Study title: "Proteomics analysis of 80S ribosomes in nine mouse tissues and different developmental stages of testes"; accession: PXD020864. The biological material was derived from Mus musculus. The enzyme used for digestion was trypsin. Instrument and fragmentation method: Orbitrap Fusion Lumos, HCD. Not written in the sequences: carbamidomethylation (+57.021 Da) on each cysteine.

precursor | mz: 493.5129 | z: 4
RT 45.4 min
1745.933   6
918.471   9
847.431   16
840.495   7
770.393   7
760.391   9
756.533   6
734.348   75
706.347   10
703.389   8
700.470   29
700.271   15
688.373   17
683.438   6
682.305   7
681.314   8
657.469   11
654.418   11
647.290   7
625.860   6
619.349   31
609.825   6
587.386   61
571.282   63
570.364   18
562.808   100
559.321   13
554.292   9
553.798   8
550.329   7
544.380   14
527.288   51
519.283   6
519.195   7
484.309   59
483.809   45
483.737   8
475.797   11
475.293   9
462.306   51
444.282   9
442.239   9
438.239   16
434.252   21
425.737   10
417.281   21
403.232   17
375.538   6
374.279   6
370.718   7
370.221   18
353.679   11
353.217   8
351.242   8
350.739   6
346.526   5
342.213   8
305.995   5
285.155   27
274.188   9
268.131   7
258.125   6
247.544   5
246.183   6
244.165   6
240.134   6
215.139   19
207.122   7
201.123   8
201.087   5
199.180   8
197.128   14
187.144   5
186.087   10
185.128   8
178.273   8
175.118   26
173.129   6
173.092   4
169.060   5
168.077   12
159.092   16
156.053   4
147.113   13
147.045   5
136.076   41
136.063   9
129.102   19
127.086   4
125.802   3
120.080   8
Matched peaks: 175.118 y1, 370.221 y6++, 434.252 y7++, 527.288 y8++, 562.808 y9++, 375.538 y9+++, 619.349 y10++, 442.239 b4, 571.282 b5, 734.348 b6, 847.431 b7, 918.471 b8, 425.737 y7-NH3++, 553.798 y9-H2O++, 554.292 y9-NH3++, 706.347 a6, 136.076 immonium Y, 159.092 immonium W
Proposed sequence: ARVDEYLAWQHTGLRR (99%)
Mods: none
Formula: C87H135N29O24
Intensity explained: 38%
Bond coverage: 8 of 15
Source protein: Glutathione S-transferase theta-1 (Gstt1, Q64471)
Observed mass: 1970.022 Da
Order not shown by the fragments: A1-D4, H11-R15